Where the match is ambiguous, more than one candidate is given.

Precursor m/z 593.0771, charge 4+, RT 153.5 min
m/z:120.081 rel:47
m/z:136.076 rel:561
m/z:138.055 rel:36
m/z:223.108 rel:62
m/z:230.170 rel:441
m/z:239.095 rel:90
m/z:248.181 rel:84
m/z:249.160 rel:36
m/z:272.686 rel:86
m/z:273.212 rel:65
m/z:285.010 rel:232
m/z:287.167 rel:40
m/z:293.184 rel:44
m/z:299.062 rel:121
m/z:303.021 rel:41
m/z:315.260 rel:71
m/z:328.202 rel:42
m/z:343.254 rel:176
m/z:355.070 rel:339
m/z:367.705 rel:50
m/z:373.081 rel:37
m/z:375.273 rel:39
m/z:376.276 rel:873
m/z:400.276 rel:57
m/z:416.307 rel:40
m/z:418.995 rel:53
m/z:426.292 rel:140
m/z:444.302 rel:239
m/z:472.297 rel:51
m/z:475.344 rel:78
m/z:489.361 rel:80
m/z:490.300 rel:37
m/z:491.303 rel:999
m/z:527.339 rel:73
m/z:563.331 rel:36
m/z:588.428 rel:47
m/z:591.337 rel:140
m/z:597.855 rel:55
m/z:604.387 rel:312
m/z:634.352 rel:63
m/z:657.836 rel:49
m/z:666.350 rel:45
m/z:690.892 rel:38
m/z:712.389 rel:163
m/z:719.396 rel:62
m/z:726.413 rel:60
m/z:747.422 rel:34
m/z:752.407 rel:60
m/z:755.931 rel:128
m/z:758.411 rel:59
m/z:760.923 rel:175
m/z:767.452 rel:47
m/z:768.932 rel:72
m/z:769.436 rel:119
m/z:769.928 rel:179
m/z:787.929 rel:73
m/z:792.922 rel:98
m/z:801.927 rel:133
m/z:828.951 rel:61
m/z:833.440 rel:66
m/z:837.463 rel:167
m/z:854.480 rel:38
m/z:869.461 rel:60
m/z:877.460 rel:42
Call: [TMT6plex]-LTM[Oxidation]QNLNDRLASYLDK[TMT6plex] - tentative, 60%; alternatively [TMT6plex]-ITM[Oxidation]QNLNDRLASYLDK[TMT6plex] - speculative, 35%
I/L variants: identical fragment masses.
Observed mass: 2368.279 Da
Ions assigned (first sequence):
376.276 → y1
491.303 → y2
604.387 → y3
767.452 → y4
854.480 → y5
597.855 → y8^2+
712.389 → y10^2+
768.932 → y11^2+
343.254 → b1
444.302 → b2
591.337 → b3
719.396 → b4
833.440 → b5
666.350 → b9^2+
758.411 → b11^2+
801.927 → b12^2+
837.463 → y5-NH3
426.292 → b2-H2O
527.339 → b3-CH4SO
769.436 → b5-CH4SO
657.836 → b9-NH3^2+
792.922 → b12-H2O^2+
315.260 → a1
416.307 → a2
136.076 → immonium Y
230.170 → tag ion

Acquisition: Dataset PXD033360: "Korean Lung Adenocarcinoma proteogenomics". Sampled organism(s): Homo sapiens. Conditions of this sample: material: lung tissue; clinical group: never-smoker lung adenocarcinoma without EGFR or ALK alteration; extract: tryptic peptides, high-pH reversed-phase fraction, global proteome; fraction: 8. Protease used: trypsin. The peptide ions were fragmented by HCD; the mass spectrometer was Q Exactive.